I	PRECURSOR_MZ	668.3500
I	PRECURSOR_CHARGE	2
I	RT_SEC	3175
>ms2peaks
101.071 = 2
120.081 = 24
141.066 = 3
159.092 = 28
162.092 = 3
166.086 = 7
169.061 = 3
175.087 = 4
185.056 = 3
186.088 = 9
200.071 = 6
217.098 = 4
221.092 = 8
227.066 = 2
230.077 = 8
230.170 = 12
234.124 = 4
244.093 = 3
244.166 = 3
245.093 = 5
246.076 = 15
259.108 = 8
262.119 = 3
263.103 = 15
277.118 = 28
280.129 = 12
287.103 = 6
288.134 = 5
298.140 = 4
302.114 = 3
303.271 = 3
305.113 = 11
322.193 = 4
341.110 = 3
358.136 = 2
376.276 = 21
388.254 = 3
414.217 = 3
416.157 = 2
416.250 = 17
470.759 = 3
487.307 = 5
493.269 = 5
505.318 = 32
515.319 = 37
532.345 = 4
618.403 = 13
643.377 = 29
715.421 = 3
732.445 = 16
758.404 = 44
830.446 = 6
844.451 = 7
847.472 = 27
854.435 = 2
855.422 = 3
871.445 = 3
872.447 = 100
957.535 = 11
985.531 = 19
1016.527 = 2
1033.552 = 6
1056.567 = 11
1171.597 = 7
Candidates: {"(tmt)-WVQDNIANF": "99%"}
Elemental formula: C59[13C]4H91N14[15N]O17
Share of listed intensity explained: 58%
Cleavages seen: 8 of 8
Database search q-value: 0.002
Measured neutral mass: 1334.685 Da
Specificity: one end was not made by the enzyme
Residues the ladder does not order: none
Peak assignments: 166.086 (y1+), 280.129 (y2+), 416.250 (b1+), 515.319 (b2+), 643.377 (b3+), 758.404 (b4+), 872.447 (b5+), 985.531 (b6+), 1056.567 (b7+), 262.119 (y2-H2O+), 263.103 (y2-NH3+), 854.435 (b5-H2O+), 855.422 (b5-NH3+), 388.254 (a1+), 844.451 (a5+), 957.535 (a6+), 186.088 (int AN), 230.077 (int DN), 244.093 (int QD), 358.136 (int QDN), 101.071 (Imm-Q), 120.081 (Imm-F), 159.092 (Imm-W), 230.170 (tag ion)

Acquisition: Taxonomy: Mus musculus. Recorded for this sample: strain: NOD; fraction: HiRIEF fraction 02. Proteolysis: trypsin. Mass spectrometer Q Exactive HF, fragmentation HCD.